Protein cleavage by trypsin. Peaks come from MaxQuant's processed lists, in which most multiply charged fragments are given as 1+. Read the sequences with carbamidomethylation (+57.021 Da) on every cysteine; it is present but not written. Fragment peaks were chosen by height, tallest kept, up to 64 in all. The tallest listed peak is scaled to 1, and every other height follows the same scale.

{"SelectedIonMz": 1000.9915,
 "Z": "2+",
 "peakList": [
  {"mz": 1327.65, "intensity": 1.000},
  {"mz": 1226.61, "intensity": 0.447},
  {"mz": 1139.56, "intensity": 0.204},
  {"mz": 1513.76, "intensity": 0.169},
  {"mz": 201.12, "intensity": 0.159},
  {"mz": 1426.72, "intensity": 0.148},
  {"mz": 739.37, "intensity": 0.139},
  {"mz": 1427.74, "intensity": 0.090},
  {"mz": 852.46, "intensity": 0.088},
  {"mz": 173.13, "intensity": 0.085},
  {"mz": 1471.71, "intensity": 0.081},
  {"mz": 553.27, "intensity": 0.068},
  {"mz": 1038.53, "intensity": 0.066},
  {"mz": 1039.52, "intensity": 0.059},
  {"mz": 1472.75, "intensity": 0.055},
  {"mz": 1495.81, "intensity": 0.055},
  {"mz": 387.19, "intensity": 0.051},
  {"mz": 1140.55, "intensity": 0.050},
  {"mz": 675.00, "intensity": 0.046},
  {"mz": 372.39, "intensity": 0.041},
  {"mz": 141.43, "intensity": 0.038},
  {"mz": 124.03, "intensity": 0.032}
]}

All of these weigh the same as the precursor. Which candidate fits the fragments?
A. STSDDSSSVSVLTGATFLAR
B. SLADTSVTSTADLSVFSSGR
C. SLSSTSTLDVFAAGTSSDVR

(B)
b and y ions matched: 1 for A, 11 for B and 1 for C.

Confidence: 99%
Annotated peaks: 173.13: a2, 201.12: b2, 387.19: b4, 553.27: y5, 739.37: y7, 852.46: y8, 1038.53: y10, 1139.56: y11, 1226.61: y12, 1327.65: y13, 1426.72: y14, 1513.76: y15